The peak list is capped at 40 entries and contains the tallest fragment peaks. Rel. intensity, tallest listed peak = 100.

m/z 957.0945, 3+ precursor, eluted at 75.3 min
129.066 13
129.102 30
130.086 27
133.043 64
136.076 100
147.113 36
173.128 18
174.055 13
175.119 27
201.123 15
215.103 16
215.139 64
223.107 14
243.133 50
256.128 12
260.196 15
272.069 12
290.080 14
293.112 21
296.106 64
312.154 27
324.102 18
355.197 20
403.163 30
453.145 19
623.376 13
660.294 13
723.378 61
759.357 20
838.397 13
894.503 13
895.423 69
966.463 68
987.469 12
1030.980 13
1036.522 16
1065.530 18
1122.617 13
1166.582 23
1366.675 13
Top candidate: IEC(cam)YENSYESLDEDLDRDLSYIK
Confidence: fairly high
Chemical formula: C123H185N29O48S; Monoisotopic mass: 2868.2648 Da; Matched intensity: 46%; Stretches of unproven order: I1-E2, Y4-N6, Y8-D12, E13-D14, L15-D16, R17-D18, L19-Y21
Peak annotations:
129.102 → y1-H2O
130.086 → y1-NH3
133.043 → immonium C(cam)
136.076 → immonium Y
147.113 → y1
215.139 → a2
243.133 → b2
260.196 → y2
403.163 → b3
453.145 → internal-EC(cam)Y
623.376 → y5
894.503 → y7
987.469 → y16++
1030.980 → y17++
1122.617 → y9
1366.675 → y11

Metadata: Sample from Homo sapiens. Conditions of this sample: strain: SW480; material: cells; extract: cytoplasmic fraction; treatment: KP772; method: shotgun LC-MS/MS, Q Exactive. The protease here was trypsin. The technique used to fragment the peptides was HCD.